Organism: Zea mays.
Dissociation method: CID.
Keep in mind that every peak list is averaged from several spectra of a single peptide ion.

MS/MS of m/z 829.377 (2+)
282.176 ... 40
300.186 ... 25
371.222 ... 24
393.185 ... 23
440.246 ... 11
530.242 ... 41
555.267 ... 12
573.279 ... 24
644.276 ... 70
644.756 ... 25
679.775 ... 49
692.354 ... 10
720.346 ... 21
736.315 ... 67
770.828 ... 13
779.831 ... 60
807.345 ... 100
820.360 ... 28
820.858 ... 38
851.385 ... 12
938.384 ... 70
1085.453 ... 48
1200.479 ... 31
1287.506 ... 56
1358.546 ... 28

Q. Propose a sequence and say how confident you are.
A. VSLASDFMYNHMSR, high, 99%

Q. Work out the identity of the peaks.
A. b3-H2O 282.176, b3 300.186, b4 371.222, y3 393.185, b5-H2O 440.246, y4 530.242, b6-H2O 555.267, b6 573.279, y5 644.276, y11++ 679.775, a7 692.354, b7 720.346, y12++ 736.315, y13-H2O++ 770.828, y13++ 779.831, y6 807.345, prec-H2O++ 820.360, prec-NH3++ 820.858, b8 851.385, y7 938.384, y8 1085.453, y9 1200.479, y10 1287.506, y11 1358.546

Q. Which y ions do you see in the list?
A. y3, y4, y5, y6, y7, y8, y9, y10, y11, y12 and y13.